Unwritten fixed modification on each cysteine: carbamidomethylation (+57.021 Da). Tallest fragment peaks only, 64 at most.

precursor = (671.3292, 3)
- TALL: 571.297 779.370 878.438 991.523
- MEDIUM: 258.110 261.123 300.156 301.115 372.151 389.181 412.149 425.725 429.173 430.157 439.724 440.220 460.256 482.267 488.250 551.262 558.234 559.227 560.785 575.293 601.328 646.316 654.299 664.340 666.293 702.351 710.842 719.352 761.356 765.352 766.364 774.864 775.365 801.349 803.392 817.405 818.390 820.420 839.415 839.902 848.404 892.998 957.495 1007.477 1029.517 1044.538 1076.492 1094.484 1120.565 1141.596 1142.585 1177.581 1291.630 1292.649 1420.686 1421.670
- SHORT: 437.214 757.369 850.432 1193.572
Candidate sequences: {"VNGYICQGFNPVASFPNK": "tentative"}
Neutral mass: 2010.966 Da
Identified fragments: 488.250 y4-NH3 | 560.785 y10²⁺ | 575.293 y5-NH3 | 646.316 y6-NH3 | 1120.565 y10 | 1177.581 y11 | 1420.686 b13

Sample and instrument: Cleaved with trypsin. Instrument: Orbitrap Exploris 480 (fragmentation by HCD).